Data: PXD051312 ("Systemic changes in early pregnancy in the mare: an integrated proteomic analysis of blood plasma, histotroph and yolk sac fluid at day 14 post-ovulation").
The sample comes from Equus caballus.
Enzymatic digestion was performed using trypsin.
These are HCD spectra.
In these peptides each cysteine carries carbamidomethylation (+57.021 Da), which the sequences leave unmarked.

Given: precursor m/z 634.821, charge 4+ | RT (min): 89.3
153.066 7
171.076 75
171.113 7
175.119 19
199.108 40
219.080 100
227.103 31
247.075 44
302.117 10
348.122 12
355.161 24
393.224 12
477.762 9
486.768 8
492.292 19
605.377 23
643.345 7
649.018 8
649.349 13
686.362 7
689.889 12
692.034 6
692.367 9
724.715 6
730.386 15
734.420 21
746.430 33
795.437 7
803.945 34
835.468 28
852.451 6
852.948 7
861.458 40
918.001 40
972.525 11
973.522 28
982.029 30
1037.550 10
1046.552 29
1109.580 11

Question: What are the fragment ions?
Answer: 175.12 y1 +R | 393.22 y3 +FA | 492.29 y4 +V | 605.38 y5 +I | 734.42 y6 +E | 835.47 y7 +T | 972.53 y8 +H | 486.77 y8^2 | 1109.58 y9 +H | 689.89 y11^2 +LR | 746.43 y12^2 +I | 803.95 y13^2 +D | 861.46 y14^2 +D | 918.00 y15^2 +L | 982.03 y16^2 +Q | 1046.55 y17^2 +E | 730.39 y18^3 +P | 247.08 b2 +DM | 348.12 b3 +T | 477.76 y8-H2O^2 | 795.44 y13-NH3^2 | 852.45 y14-H2O^2 | 852.95 y14-NH3^2 | 973.52 y16-NH3^2 | 1037.55 y17-H2O^2 | 219.08 a2 | 171.11 int. TP-CO | 199.11 int. TP | 227.10 int. PE | 355.16 int. PEQ

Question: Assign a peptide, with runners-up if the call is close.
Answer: DMTPEQLDDILRHHTEIVFAR 99%

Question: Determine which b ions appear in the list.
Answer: b2 and b3.